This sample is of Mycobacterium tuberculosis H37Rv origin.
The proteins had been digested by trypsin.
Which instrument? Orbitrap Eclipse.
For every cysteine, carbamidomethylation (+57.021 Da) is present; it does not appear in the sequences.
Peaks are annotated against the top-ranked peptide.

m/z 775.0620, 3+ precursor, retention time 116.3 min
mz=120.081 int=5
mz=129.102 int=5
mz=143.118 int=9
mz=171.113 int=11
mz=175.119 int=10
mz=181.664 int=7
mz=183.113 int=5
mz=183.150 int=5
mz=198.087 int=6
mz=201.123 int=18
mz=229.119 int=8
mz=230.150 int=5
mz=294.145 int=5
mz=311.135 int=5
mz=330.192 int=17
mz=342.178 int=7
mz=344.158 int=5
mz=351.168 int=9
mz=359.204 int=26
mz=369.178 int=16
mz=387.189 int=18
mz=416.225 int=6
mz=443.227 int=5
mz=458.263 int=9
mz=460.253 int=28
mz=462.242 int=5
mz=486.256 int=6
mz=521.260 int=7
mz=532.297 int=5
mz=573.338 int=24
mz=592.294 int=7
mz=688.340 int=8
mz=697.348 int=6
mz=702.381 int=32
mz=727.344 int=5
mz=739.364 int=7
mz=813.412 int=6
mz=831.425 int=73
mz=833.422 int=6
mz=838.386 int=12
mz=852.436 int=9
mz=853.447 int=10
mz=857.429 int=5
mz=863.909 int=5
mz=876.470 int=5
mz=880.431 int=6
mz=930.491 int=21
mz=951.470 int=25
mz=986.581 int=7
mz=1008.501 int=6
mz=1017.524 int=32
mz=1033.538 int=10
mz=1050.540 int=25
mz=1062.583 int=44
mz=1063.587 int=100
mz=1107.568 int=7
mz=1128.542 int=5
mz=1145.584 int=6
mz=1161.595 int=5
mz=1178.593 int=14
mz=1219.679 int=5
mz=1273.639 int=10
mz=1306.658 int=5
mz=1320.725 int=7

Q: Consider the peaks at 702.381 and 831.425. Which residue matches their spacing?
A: The match is glutamate (E): gap 129.044, residue mass 129.043.

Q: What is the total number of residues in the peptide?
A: Residue count: 21.

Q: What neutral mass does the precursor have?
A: By the relation M = (m/z − 1.00728) × 3, M is 2322.164 Da.

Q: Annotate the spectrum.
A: 143.118 (a2), 171.113 (b2), 175.119 (y1), 201.123 (int VE-28), 229.119 (int VE), 342.178 (y3-17), 344.158 (int GAQS), 359.204 (y3), 369.178 (b4-18), 387.189 (b4), 443.227 (y4-17), 460.253 (y4), 573.338 (y5), 688.340 (b13-18(2+)), 697.348 (b13(2+)), 702.381 (y6), 813.412 (y7-18), 831.425 (y7), 838.386 (b7), 930.491 (y8), 951.470 (b8), 1017.524 (y9), 1050.540 (b9), 1107.568 (b10), 1145.584 (y10), 1178.593 (b11), 1273.639 (y12), 1306.658 (b12)

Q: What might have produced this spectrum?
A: VATDWHQLVGAQSVEEITPSR
Estimated confidence: very strong

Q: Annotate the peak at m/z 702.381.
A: The peak at m/z 702.381 belongs to y6, i.e. the last 6 residues (EITPSR), charge 1+.

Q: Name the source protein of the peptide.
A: ESX-1 secretion system protein EccCa1 (eccCa1, P9WNB3), residues 413 to 433.

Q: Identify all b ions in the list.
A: b2, b4, b7, b8, b9, b10, b11, b12 and b13.

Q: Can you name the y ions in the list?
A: y1, y3, y4, y5, y6, y7, y8, y9, y10 and y12.